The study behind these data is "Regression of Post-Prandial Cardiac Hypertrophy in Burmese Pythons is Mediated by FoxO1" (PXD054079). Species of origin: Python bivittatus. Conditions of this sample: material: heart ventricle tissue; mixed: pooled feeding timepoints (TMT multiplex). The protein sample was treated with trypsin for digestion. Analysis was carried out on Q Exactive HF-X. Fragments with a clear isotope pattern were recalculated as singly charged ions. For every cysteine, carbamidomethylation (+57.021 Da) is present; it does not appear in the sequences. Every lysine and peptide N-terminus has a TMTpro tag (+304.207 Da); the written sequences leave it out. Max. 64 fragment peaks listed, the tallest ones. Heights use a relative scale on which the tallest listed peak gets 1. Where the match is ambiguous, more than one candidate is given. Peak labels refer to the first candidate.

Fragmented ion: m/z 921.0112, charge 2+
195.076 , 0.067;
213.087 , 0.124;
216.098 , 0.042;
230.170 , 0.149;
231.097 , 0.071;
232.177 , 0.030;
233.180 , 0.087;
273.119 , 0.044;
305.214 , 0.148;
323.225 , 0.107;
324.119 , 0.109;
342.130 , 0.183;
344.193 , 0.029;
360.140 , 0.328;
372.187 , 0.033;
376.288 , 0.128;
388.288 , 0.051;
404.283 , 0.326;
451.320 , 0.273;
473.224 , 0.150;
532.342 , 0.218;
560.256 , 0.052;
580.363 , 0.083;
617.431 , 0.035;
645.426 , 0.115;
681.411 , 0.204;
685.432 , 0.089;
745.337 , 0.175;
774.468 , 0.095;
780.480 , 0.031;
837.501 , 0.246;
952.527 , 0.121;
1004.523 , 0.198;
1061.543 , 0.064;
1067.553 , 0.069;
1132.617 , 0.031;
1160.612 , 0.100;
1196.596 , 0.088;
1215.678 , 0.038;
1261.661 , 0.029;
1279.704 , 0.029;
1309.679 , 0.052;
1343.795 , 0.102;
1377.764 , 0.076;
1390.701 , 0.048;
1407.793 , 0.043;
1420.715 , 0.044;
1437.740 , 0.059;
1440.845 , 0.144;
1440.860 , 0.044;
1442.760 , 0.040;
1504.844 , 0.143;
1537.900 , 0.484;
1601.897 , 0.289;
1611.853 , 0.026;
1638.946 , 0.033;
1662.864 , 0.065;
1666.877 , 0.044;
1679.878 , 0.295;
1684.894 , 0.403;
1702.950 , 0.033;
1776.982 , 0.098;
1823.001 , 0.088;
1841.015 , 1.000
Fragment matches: y1 451.320, y2 580.363, y3 681.411, y4 780.480, y5 837.501, y6 952.527, y7 1067.553, y8 1196.596, y9 1309.679, y10 1437.740, b1 404.283, b2 532.342, b3 645.426, b4 774.468, b6 1004.523, b7 1061.543, b8 1160.612, b9 1261.661, b10 1390.701, y10-NH3 1420.715, a1 376.288, a3 617.431, a8 1132.617, precursor 1841.015, intact tag 305.214
Proposed peptide: VQIEDDGVTEK
Probability correct: 99%
Could also be: n/a
Mods: only the fixed ones | Formula: C67[13C]14H135N15[15N]4O28 | Monoisotopic mass: 1840.0075 Da | Precursor error: +0.2 ppm | Source protein: Lymphocyte-specific protein 1 isoform X1 (LSP1, A0A9F2QZU9) | Location: 409-419 | Organism: Python bivittatus | Observed mass: 1840.008 Da | Order not fixed by the main ion series: none